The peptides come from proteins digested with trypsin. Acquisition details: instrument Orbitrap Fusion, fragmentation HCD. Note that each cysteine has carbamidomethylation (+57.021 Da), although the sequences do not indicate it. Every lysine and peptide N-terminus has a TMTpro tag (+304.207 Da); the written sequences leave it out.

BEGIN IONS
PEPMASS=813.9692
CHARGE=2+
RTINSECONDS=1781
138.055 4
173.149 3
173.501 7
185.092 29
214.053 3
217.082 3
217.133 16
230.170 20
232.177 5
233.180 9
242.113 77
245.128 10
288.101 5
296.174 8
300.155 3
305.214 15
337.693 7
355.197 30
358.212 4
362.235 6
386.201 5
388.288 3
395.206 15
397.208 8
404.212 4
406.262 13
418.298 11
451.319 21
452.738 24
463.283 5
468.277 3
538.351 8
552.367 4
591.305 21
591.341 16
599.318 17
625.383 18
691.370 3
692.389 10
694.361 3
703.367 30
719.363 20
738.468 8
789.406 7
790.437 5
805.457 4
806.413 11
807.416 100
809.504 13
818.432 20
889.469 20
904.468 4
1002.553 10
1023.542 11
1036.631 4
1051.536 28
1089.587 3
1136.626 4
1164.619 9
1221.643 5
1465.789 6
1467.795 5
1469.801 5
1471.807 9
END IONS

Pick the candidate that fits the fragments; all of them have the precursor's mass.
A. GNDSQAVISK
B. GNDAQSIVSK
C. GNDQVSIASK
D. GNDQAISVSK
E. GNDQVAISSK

GNDQVAISSK, option E.

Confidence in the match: very high
Fragment matches: 451.319 [y1], 591.305 [b3], 719.363 [b4], 818.432 [b5], 889.469 [b6], 625.383 [y3], 305.214 [intact tag], 809.504 [y5], 1002.553 [b7], 738.468 [y4], 538.351 [y2], 362.235 [b1], 790.437 [a5], 1036.631 [y7], 805.457 [prec-NH3²⁺], 691.370 [a4], 1089.587 [b8]